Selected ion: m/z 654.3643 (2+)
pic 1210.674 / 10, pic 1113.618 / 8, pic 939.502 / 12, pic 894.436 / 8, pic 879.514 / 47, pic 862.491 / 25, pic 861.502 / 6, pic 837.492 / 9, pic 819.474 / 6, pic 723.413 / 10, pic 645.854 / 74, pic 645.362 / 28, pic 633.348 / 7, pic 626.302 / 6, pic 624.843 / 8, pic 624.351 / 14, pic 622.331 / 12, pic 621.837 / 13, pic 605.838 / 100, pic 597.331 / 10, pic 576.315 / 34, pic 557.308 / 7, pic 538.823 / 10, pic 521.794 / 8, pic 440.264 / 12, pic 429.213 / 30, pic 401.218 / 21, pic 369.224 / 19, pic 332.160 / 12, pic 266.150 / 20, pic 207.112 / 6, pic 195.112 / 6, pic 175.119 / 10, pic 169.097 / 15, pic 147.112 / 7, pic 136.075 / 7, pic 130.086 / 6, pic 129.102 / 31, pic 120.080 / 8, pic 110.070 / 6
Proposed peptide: PPAYPGSLRPPR
Posterior probability: 99%
Modified residues: none
Elemental formula: C60H94N18O15
Share of listed intensity explained: 71%
Measured neutral mass: 1306.714 Da
Residues whose order the peaks leave open: P5-R9
Peak annotations:
136.075	imm Y
169.097	PA internal
175.119	y1
195.112	b2
266.150	b3
332.160	PAY internal
369.224	y3
401.218	a4
429.213	b4
440.264	y8 2+
521.794	y9 2+
557.308	y10 2+
597.331	y11-NH3 2+
605.838	y11 2+
645.362	precursor-H2O 2+
645.854	precursor-NH3 2+
861.502	y8-H2O
862.491	y8-NH3
879.514	y8
939.502	b9
1113.618	y10
1210.674	y11

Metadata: The sample: run type: standard. How were the ions fragmented? By HCD. The peptides are synthetic standards.